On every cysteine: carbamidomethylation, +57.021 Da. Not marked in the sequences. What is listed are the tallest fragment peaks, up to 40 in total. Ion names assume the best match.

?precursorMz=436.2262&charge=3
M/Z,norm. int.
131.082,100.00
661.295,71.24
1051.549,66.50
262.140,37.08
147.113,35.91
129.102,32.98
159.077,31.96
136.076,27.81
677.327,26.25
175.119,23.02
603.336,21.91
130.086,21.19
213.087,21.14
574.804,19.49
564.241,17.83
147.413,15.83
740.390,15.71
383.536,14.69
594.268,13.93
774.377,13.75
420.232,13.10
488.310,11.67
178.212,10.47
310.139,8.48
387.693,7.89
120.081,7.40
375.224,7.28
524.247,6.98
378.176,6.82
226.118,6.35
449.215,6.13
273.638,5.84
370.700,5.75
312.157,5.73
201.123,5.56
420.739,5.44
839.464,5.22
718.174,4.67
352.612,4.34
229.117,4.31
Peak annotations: 147.11 (y1+ +K) | 262.14 (y2+ +D) | 375.22 (y3+ +I) | 488.31 (y4+ +L) | 603.34 (y5+ +D) | 740.39 (y6+ +H) | 370.70 (y6++) | 839.46 (y7+ +V) | 420.23 (y7++) | 1051.55 (y9+ +PD) | 574.80 (y10++ +P) | 383.54 (y10+++) | 159.08 (b2+ +SA) | 129.10 (y1-H2O+) | 130.09 (y1-NH3+) | 131.08 (a2+) | 201.12 (int(DL-CO)) | 213.09 (int(PD)) | 229.12 (int(DL)) | 310.14 (int(PPD)) | 312.16 (int(PDV)) | 449.22 (int(PDVH)) | 564.24 (int(PDVHD)) | 661.30 (int(PPDVHD)) | 677.33 (int(PDVHDL))
Best hit: SAPPDVHDLIDK
How sure: 99%
Formula: C57H91N15O20; Calculated monoisotopic mass: 1305.6565 Da; Matched intensity: 79%; Backbone bonds with an ion: 9 of 11; Taxon: Trichoplusia ni

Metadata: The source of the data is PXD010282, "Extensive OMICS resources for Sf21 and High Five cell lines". The study covers Spodoptera frugiperda and Trichoplusia ni. Recorded for this sample: strain: High Five; material: cells; extract: tryptic peptides, high pH reversed-phase prefractionated; method: MaxQuant Andromeda peak list, HCD FTMS. Cleavage enzyme: trypsin. These are deconvoluted peaks, so an ion of higher charge, the precursor included, can appear at its 1+ m/z.